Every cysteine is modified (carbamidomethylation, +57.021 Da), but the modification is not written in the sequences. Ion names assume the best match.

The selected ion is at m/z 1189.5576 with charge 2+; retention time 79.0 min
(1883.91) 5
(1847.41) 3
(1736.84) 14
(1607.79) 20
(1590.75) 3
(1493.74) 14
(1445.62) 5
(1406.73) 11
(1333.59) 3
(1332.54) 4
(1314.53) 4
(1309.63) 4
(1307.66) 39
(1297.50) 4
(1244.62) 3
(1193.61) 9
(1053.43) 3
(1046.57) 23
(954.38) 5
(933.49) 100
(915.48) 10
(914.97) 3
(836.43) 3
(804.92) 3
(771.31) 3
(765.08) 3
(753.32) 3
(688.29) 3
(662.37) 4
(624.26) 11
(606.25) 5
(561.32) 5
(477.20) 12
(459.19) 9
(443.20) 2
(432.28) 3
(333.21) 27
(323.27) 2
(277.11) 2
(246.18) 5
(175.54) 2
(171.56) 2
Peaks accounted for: 246.18: y2, 333.21: y3, 432.28: y4, 561.32: y5, 662.37: y6, 836.43: y8, 933.49: y9, 1046.57: y10, 1193.61: y11, 1307.66: y12, 1406.73: y13, 1493.74: y14, 1607.79: y15, 1736.84: y16, 1883.91: y17, 771.31: b6, 1332.54: b11, 1445.62: b12, 915.48: y9-H2O, 1590.75: y15-NH3, 477.20: b4-H2O, 624.26: b5-H2O, 753.32: b6-H2O, 954.38: b8-H2O, 1314.53: b11-H2O
Match: ETYTFENSVNM[Oxidation]LPSSTEVSVK
Assignment confidence: firm
Monoisotopic mass: 2377.0995 Da
Error: +0.5 ppm
Explained intensity: 86%
Bonds covered: 15 of 20
Source protein: Centromere protein C (CENPC, Q03188)
Location: 182-202
Measured neutral mass: 2377.101 Da
Stretches of unproven order: E1-T4, V20-K21

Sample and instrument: The biological source of the sample is Homo sapiens. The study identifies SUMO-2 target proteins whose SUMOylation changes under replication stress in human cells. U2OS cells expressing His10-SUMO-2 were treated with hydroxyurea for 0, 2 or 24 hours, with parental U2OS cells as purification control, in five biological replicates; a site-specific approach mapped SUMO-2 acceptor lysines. Recorded for this sample: strain: U2OS; treatment: hydroxyurea; time: 2 h; extract: His10-SUMO-2 conjugate purification (denaturing). The proteins were cleaved with trypsin. Frag. method: HCD.